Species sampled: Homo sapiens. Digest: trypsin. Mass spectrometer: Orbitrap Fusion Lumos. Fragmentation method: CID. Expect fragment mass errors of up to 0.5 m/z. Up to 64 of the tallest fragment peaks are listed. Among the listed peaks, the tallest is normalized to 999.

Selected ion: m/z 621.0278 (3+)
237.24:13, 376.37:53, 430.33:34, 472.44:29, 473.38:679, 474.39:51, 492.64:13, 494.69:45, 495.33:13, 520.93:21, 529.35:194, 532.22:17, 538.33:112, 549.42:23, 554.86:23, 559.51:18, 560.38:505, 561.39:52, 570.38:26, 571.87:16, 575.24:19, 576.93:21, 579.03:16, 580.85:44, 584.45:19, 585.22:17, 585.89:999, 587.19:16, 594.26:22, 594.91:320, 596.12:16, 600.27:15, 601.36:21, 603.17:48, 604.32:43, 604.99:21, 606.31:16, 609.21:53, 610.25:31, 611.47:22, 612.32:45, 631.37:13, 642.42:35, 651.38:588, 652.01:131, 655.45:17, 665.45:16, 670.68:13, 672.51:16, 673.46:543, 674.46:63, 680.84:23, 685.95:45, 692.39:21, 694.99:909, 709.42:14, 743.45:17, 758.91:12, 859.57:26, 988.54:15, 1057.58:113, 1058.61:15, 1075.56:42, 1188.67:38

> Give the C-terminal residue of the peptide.
Lysine, written K.

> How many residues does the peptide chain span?
Residue count: 13.

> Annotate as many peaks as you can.
585.89 b9-H2O++ or y9-H2O++, 694.99 b11++, 473.38 y2, 651.38 b10++, 673.46 y4, 560.38 y3, 594.91 y9++ or b9++, 529.35 b8-H2O++, 1057.58 b8-H2O, 538.33 b8++, 674.46 y4 isotope, 376.37 y1, 561.39 y3 isotope, 474.39 y2 isotope, 685.95 b11-H2O++, 494.69 b7++, 1075.56 b8, 642.42 b10-H2O++, 430.33 b6++, 859.57 b6, 988.54 b7, 1058.61 b8-H2O isotope

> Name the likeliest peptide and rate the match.
(tmt)-NLESSVESIISPK(tmt)
Reliability: firm